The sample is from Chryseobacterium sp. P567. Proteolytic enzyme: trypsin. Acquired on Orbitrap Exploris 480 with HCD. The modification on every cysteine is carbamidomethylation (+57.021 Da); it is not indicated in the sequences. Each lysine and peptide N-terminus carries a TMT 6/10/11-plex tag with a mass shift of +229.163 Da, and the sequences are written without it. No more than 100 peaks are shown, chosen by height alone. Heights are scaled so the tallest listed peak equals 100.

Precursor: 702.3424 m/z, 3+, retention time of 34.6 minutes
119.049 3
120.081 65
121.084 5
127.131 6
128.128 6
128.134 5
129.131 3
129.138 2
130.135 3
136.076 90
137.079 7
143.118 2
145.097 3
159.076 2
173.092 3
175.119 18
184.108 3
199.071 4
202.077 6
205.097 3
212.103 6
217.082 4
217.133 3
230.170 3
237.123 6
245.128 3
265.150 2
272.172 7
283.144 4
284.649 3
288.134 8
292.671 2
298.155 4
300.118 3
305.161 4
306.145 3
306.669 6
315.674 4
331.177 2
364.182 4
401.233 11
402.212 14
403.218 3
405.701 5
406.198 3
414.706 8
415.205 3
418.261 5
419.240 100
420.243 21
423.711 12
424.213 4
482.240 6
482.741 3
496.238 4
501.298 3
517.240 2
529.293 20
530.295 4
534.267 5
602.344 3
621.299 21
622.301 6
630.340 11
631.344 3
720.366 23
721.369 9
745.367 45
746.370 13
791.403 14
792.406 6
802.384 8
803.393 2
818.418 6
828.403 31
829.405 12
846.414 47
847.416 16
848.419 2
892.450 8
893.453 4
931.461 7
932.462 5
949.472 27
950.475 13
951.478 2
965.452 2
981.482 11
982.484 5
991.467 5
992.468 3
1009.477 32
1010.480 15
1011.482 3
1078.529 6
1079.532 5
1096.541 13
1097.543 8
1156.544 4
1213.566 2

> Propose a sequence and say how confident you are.
GNQTDTYFGTAVSDPFR [0.99]

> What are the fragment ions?
mz,ion
419.24,y3
136.08,immonium Y
120.08,immonium F
846.41,b6
745.37,b5
1009.48,b7
828.40,b6-H2O
949.47,y9
720.37,y6
420.24,y3 13C
621.30,y5
529.29,b3
175.12,y1
847.42,b6 13C
1010.48,b7 13C
791.40,y7
402.21,y3-NH3
950.48,y9 13C
1096.54,y10
746.37,b5 13C
829.41,b6-H2O 13C
981.48,a7
630.34,b4
401.23,b2
721.37,y6 13C
892.45,y8
1097.54,y10 13C
288.13,internal FGT-H2O
931.46,y9-H2O
137.08,immonium Y 13C
622.30,y5 13C
1078.53,y10-H2O
792.41,y7 13C
128.13,reporter ion
127.13,reporter ion
818.42,a6
534.27,y4
128.13,reporter ion
982.48,a7 13C
991.47,b7-H2O
932.46,y9-H2O 13C
1079.53,y10-H2O 13C
121.08,immonium F 13C
217.08,internal TD
530.30,b3 13C
893.45,y8 13C
305.16,y2-NH3
1156.54,b8
199.07,internal TD-H2O
217.13,internal PF-CO
230.17,tag ion
205.10,internal FG
501.30,a3
129.13,reporter ion
145.10,internal TA-CO
130.14,reporter ion
300.12,internal SDP
992.47,b7-H2O 13C
245.13,internal PF
602.34,a4
631.34,b4 13C
403.22,y3-NH3 13C
306.15,internal FGT
1011.48,b7 13C2
173.09,internal TA
129.14,reporter ion
848.42,b6 13C2
517.24,y4-NH3
951.48,y9 13C2
159.08,internal GT
1213.57,b9

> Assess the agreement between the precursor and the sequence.
theoretical_mz=702.3428; error=-0.5 ppm.

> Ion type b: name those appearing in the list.
b2, b3, b4, b5, b6, b7, b8 and b9.

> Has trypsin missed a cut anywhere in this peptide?
The peptide contains none.